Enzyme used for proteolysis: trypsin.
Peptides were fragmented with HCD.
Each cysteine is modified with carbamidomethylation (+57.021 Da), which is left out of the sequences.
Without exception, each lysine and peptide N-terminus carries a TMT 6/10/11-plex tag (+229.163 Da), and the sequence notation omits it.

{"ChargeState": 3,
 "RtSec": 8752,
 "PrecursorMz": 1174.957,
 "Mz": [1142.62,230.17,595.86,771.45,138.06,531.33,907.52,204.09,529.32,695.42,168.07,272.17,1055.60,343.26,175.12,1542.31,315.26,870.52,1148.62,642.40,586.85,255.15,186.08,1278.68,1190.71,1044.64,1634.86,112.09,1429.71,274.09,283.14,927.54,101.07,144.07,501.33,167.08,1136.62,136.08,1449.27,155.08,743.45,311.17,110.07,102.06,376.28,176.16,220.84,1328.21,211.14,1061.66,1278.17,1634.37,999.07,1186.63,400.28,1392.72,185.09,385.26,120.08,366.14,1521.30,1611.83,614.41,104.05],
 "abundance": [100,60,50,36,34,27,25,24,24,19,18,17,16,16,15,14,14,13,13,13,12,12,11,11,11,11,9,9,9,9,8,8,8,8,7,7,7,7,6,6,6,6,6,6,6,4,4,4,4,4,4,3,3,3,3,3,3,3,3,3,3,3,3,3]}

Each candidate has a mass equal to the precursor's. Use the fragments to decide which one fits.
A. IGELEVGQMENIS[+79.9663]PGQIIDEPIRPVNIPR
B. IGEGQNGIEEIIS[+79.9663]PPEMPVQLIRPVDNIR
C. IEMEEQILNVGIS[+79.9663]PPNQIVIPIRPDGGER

(A)
Counting the matched b and y ions gives 19 for A, 4 for B and 2 for C.

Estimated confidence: 99%
Marked peaks: 230.17 = intact tag; 595.86 = y10^2; 771.45 = b5; 531.33 = y9^2; 907.52 = y16^2; 529.32 = b3; 695.42 = y6; 272.17 = y2; 1055.60 = b8; 343.26 = b1; 175.12 = y1; 315.26 = a1; 870.52 = b6; 642.40 = b4; 586.85 = y10-H2O^2; 255.15 = y2-NH3; 1190.71 = y10; 1044.64 = y9-NH3; 112.09 = imm R-NH3; 1429.71 = b11; 283.14 = int(PGQ); 927.54 = b7; 101.07 = imm Q; 501.33 = a3; 155.08 = int(PG); 743.45 = a5; 311.17 = int(PVN); 102.06 = imm E; 211.14 = int(PI); 1061.66 = y9; 1278.17 = y23-H3PO4^2; 1186.63 = b9; 400.28 = b2; 385.26 = y3; 1611.83 = b13-H3PO4; 614.41 = a4; 104.05 = imm M